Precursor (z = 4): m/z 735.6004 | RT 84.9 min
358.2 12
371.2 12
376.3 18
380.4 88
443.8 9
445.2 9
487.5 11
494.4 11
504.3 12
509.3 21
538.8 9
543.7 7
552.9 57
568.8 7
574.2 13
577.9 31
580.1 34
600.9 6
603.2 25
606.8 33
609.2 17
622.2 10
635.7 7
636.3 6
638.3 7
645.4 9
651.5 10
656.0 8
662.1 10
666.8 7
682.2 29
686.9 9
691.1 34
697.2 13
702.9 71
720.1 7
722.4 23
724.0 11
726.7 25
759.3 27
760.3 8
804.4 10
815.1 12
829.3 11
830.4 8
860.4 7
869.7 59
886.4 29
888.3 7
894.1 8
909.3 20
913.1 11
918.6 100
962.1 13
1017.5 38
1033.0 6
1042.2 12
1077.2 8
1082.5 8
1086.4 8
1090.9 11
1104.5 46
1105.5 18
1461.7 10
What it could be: {"[TMT6plex]-MLEPEGMSPMEPAGVS[Phospho]PMPGTQK[TMT6plex]": 0.99}
Modifications: a TMT 6/10/11-plex tag on the N-terminus, phosphorylation on S16 and a TMT 6/10/11-plex tag on K23; Theoretical neutral mass: 2938.3756 Da; Precursor mass error: -1.0 ppm; Explained intensity: 68%; Backbone bonds with an ion: 12 of 22; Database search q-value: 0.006; Protein: Condensin-2 complex subunit H2 (NCAPH2, Q6IBW4); Termini: one end was not made by the enzyme
Annotated peaks: 918.6 is y15++, 380.4 is y5++, 869.7 is y14++ or y15-H3PO4++, 552.9 is b8++, 1104.5 is b8+, 1017.5 is b7+, 691.1 is y12-H3PO4++ or y11++, 606.8 is y10-H3PO4++, 577.9 is y8++, 682.2 is b4-H2O+ or y11-H2O++, 886.4 is b6+, 759.3 is y5+, 603.2 is b3+, 722.4 is b11-H2O++, 509.3 is b7++, 376.3 is y1+, 1105.5 is b8+ M+1, 962.1 is y16++, 504.3 is y2+, 1042.2 is b18-H3PO4++, 358.2 is y1-H2O+, 494.4 is y7++, 1090.9 is b18++, 829.3 is b5+, 913.1 is y16-H3PO4++, 804.4 is y13++, 1461.7 is b11+ or y12-NH3+, 443.8 is b6++, 645.4 is y4-NH3+, 760.3 is y5+ M+1, 656.0 is y10++, 1086.4 is b8-H2O+, 666.8 is b10++

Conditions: The sample was prepared from Homo sapiens. Sample details: strain: HEK293T; material: cells; extract: phosphopeptide enrichment (Fe-NTA); fraction: 6. The protease used was trypsin. Acquired on Orbitrap Fusion Lumos with CID. The fragment scans are low resolution (about ±0.5 m/z).